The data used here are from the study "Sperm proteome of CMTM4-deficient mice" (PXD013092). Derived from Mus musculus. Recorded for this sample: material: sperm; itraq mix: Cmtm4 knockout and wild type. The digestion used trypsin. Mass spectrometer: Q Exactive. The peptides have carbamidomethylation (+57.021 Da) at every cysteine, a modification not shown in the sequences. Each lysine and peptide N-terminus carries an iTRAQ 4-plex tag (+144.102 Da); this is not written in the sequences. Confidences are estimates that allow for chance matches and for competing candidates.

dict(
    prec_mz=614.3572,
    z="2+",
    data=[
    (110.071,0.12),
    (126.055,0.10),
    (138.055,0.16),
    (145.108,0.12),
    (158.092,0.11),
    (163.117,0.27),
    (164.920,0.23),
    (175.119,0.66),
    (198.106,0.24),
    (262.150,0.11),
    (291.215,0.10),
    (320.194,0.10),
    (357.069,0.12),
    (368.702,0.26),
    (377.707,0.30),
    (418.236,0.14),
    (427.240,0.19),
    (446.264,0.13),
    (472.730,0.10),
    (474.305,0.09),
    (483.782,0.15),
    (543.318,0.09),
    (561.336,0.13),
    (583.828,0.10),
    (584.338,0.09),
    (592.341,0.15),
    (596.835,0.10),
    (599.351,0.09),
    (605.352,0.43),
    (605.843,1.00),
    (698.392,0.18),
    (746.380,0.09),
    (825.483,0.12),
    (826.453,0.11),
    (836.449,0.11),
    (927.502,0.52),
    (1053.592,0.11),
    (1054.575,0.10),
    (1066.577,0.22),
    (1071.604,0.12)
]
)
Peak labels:
175.119,y1
262.150,y2
474.305,y4
561.336,y5
698.392,y6
826.453,y7
927.502,y8
377.707,b5(2+)
427.240,b6(2+)
483.782,b7(2+)
1053.592,b8
158.092,y1-NH3
368.702,b5-H2O(2+)
836.449,b6-NH3
418.236,b6-H2O(2+)
605.352,prec-H2O(2+)
605.843,prec-NH3(2+)
110.071,imm. H
145.108,cleaved tag
First choice: RTQHSVLSR, probability 99%
Modified residues: only the fixed ones
Chemical formula: C48[13C]3H90N19[15N]O15
Precursor mass error: +2.7 ppm
Matched intensity: 63%
Protein match: Syntaxin-2 (Stx2, Q00262)
Position in protein: 117-125
Organism: Mus musculus
Neutral mass: 1226.700 Da
Order taken from the database: none